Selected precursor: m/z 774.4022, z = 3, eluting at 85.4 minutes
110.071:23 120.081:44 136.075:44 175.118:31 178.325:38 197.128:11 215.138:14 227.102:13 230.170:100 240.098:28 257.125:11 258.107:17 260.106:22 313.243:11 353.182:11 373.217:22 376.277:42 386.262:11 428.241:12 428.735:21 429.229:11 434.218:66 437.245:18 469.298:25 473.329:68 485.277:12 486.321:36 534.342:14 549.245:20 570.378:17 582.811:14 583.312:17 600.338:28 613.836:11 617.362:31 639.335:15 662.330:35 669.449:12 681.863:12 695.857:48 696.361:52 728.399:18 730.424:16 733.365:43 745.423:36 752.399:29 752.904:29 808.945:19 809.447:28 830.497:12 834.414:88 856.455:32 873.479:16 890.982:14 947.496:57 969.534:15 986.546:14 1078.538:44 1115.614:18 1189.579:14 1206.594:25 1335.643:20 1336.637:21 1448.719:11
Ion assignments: 175.118 [y1], 434.218 [y3], 549.245 [y4], 662.330 [y5], 733.365 [y6], 834.414 [y7], 947.496 [y8], 1078.538 [y9], 1206.594 [y10], 1335.643 [y11], 1448.719 [y12], 486.321 [b2], 617.362 [b3], 745.423 [b4], 373.217 [b4 2+], 873.479 [b5], 437.245 [b5 2+], 1115.614 [b7], 1189.579 [y10-NH3], 469.298 [b2-NH3], 600.338 [b3-NH3], 728.399 [b4-NH3], 856.455 [b5-NH3], 428.241 [b5-H2O 2+], 428.735 [b5-NH3 2+], 969.534 [b6-NH3], 485.277 [b6-NH3 2+], 197.128 [internal LT-H2O], 215.138 [internal LT], 240.098 [internal EQ-H2O], 257.125 [internal QQ], 258.107 [internal EQ], 260.106 [internal MQ], 230.170 [tag ion], 1336.637 [y11 iso1]
Sequence: QK[+229.1629]MQQLEQMLTALDQMR (99%)
Molecular formula: C94[13C]4H170N27[15N]O30S3 | Theoretical neutral mass: 2320.1904 Da | Error: -2.4 ppm | Share of listed intensity explained: 60% | Backbone bonds with an ion: 14 of 16 | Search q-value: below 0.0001 | Protein match: Signal transducer and activator of transcription 3 (STAT3, P40763) | Residues: 198-214 | Measured neutral mass: 2320.185 Da | Order not fixed by the main ion series: Q1-K2, Q15-M16

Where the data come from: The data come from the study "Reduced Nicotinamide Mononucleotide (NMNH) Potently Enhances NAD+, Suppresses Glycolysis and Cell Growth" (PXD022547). Sample origin: Homo sapiens. Recorded for this sample: material: cultured cells. The protease used was trypsin. Peptides were fragmented with HCD and the spectra were recorded on Orbitrap Fusion Lumos.